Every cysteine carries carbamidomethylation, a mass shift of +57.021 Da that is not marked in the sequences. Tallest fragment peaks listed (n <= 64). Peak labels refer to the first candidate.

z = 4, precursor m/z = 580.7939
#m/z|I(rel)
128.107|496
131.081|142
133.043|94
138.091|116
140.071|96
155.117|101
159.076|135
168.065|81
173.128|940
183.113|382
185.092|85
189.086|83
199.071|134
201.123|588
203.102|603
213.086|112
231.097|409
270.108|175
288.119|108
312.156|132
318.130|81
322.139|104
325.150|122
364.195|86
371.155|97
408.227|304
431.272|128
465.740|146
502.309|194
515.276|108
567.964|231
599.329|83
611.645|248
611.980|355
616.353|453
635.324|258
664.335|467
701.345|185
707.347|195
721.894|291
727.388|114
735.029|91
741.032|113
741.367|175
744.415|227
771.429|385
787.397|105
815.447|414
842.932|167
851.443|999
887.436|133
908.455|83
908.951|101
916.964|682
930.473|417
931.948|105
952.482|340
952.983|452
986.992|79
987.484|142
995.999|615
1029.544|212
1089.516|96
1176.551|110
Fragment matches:
  431.272 y3 +QRK
  502.309 y4 +A
  616.353 y5 +N
  744.415 y6 +Q
  815.447 y7 +A
  408.227 y7(2+)
  930.473 y8 +D
  465.740 y8(2+)
  1029.544 y9 +V
  515.276 y9(2+)
  721.894 y13(2+)
  771.429 y14(2+) +V
  851.443 y15(2+) +C
  567.964 y15(3+)
  916.964 y16(2+) +M
  611.645 y16(3+)
  952.482 y17(2+) +A
  635.324 y17(3+)
  995.999 y18(2+) +S
  664.335 y18(3+)
  707.347 y19(3+) +E
  741.032 y20(3+) +T
  201.123 b2 +VT
  599.329 y5-17
  727.388 y6-17
  364.195 y6-17(2+)
  842.932 y15-17(2+)
  908.455 y16-17(2+)
  986.992 y18-18(2+)
  987.484 y18-17(2+)
  183.113 b2-18
  312.156 b3-18
  173.128 a2
  131.081 internal SA-28
  159.076 internal SA
  203.102 internal TE-28
  213.086 internal TE-18
  231.097 internal TE
  270.108 internal ESA-18
  288.119 internal ESA
  318.130 internal TES
  133.043 immonium C(cam)
  611.980 y16(3+) M+1
  741.367 y20(3+) M+1
  908.951 y16-17(2+) M+1
  952.983 y17(2+) M+1
Match: VTESAMCVTRGVVDAQNAQRK, confident
Modified residues: only the fixed ones | Formula: C93H162N32O33S2 | Precursor mass error: +1.8 ppm | Explained intensity: 85% | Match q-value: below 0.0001 | Protein: Lysosomal-trafficking regulator (LOC113497450, A0A7E5VWT8) | Position in protein: 2672-2692 | Organism: Trichoplusia ni

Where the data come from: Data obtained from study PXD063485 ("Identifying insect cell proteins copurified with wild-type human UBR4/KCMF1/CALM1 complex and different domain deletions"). Source species: Trichoplusia ni. Recorded for this sample: strain: High Five cells; material: purified recombinant human UBR4/KCMF1/CALM1 complex with copurified insect proteins; extract: HisTrap affinity and size-exclusion purification. The protease used was trypsin. Fragment spectra were generated by HCD and measured on Orbitrap Exploris 480.